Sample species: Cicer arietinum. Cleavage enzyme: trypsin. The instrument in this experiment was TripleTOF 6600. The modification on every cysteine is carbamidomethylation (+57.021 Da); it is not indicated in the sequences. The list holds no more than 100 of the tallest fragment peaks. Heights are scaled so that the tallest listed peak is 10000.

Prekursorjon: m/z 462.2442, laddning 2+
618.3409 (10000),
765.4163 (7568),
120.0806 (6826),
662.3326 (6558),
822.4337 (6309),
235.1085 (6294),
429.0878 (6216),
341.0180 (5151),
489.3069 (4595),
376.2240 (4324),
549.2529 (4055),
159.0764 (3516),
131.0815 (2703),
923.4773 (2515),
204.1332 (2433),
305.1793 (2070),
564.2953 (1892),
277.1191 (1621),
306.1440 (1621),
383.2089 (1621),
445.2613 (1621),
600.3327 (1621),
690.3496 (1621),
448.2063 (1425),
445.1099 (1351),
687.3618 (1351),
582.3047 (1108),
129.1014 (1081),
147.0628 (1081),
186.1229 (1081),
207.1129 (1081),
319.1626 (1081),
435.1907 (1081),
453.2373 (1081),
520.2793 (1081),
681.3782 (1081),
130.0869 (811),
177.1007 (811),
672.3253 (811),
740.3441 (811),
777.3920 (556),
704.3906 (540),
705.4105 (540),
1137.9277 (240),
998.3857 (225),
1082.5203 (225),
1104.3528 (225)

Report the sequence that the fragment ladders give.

The precursor m/z of 462.2442 at charge 2+ translates to a neutral mass of 922.474 Da.

Take water plus a proton (19.018) as the start and read the y series from the C-terminus:
y2 204.1332: +185.1154 = possibly G + K
y3 305.1793: +101.0461 = T
y4 376.2240: +71.0447 = A
y5 489.3069: +113.0829 = L/I
y6 618.3409: +129.0340 = E
y7 765.4163: +147.0754 = F
y8 822.4337: +57.0174 = G
From the last y ion to the intact peptide (MH+): 101.05 = T

b ions read from the N-terminal end; the starting point is a proton (1.007):
b2 159.0764: +158.0691 = possibly A + S, or G + T
b3 306.1440: +147.0676 = F
b4 435.1907: +129.0467 = E
b ion 777.3920: +342.2013 = a gap (residues unknown)
Delta mass, final b ion to full peptide (MH+ minus water): 128.08 = K

Given the precursor mass, the b ion at 777.3920 and the y ion at 204.1332 break bonds that are 57.04 apart: G

TGFELATGK is the matched peptide, and its calculated mass is 922.476 Da. Caveat: nothing in these steps tells L from I.

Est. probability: 99%
Ion assignments: y_6 at 618.3409; y_7 at 765.4163; immonium F at 120.0806; y_8 at 822.4337; y_5 at 489.3069; y_4 at 376.2240; b_2 at 159.0764; a_2 at 131.0815; precursor at 923.4773; y_2 at 204.1332; y_3 at 305.1793; FE internal at 277.1191; b_3 at 306.1440; y_7^2 at 383.2089; y_6-18 at 600.3327; y_1-18 at 129.1014; y_2-18 at 186.1229; b_4 at 435.1907; precursor-18^2 at 453.2373; y_1-17 at 130.0869; b_8 at 777.3920